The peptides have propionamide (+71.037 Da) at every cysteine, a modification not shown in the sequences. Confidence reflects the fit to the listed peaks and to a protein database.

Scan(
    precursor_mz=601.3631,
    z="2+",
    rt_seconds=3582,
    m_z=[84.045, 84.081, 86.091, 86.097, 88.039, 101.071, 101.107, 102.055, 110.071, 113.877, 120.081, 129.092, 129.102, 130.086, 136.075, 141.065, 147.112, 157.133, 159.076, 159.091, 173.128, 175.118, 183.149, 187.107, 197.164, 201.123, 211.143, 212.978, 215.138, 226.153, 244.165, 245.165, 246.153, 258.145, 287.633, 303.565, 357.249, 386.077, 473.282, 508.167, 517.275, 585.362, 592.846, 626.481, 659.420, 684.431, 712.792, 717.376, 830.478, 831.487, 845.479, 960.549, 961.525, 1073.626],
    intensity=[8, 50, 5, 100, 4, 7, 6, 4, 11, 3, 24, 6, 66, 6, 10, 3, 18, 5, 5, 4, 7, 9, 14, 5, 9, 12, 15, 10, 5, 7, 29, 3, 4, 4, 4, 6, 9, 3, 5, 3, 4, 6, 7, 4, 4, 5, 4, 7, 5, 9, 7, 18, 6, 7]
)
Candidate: KIEFVLDLPK
Confidence: very high, 99%
Mods: none; Chemical formula: C58H96N12O15; Mass error: -0.1 ppm; Intensity explained: 69%; Precursor neutral mass: 1200.712 Da; Order not shown by the fragments: L6-D7
Peak labels:
84.045 imm E-18
84.081 imm K-17
86.097 imm L/I
88.039 imm D
101.107 a1
102.055 imm E
120.081 imm F
129.102 y1-18
130.086 y1-17
147.112 y1
183.149 int LP-28
211.143 int LP
226.153 y2-18
244.165 y2
357.249 y3
585.362 y5
592.846 prec-17^2
684.431 y6
831.487 y7
845.479 b7
960.549 y8
1073.626 y9

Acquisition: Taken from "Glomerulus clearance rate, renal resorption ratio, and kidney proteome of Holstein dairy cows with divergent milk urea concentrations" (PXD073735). The sample was sourced from Bos taurus. Recorded for this sample: strain: German Holstein; material: kidney cortex and medulla; medium: total mixed ration, 15% crude protein. Digestion was done with trypsin. Instrument for these spectra: Q Exactive HF.